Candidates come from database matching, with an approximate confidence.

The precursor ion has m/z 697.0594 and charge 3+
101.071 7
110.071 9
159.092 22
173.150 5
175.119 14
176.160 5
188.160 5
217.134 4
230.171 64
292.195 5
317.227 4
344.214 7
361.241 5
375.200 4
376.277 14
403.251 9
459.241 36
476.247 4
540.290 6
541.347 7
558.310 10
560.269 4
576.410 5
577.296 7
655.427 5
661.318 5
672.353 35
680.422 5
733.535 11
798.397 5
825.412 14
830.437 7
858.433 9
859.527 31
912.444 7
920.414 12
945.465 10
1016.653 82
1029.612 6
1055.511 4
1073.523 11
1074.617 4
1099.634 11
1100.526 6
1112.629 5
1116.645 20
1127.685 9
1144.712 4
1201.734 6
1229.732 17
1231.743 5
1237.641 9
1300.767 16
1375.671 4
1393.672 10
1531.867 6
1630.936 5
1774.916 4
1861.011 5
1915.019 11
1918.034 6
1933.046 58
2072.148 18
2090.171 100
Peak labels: 376.277 is y_1; 733.535 is y_2; 1016.653 is y_5; 1144.712 is y_6; 1231.743 is y_7; 1531.867 is y_9; 1630.936 is y_10; 344.214 is b_1; 459.241 is b_2; 558.310 is b_3; 672.353 is b_4; 858.433 is b_5; 945.465 is b_6; 1073.523 is b_7; 1127.685 is y_6-NH3; 1055.511 is b_7-H2O; 830.437 is a_5; 101.071 is Imm-Q; 159.092 is Imm-W; 230.171 is whole tag
Ranking:
1) (tmt)-NDVNWSQPGEK(tmt)K(tmt) (secure, 99%)
Modifications: a TMT 6/10/11-plex tag on the N-terminus, a TMT 6/10/11-plex tag on K11 and a TMT 6/10/11-plex tag on K12
Calculated mass: 2088.1572 Da
Mass error: -0.4 ppm
Backbone bonds with an ion: 9 of 11
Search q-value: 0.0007
Protein match: Phosphatidylinositol-binding clathrin assembly protein (PICALM, Q13492)
Residues: 560-571
Organism: Homo sapiens
Measured neutral mass: 2088.156 Da
Stretches of unproven order: P8-E10

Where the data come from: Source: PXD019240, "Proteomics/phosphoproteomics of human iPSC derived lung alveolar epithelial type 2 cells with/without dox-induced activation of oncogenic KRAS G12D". Derived from Homo sapiens. The sample: strain: iPSC line with NKX2-1 GFP and SFTPC tdTomato reporters; material: iPSC-derived alveolar epithelial type 2 cells; genotype: doxycycline-inducible KRAS G12D in AAVS1; extract: whole proteome; tmt mix: doxycycline vs vehicle. The peptides come from proteins digested with trypsin. Measurements were performed with Q Exactive HF-X as the instrument. Peaks come from MaxQuant's processed lists, in which most multiply charged fragments are given as 1+.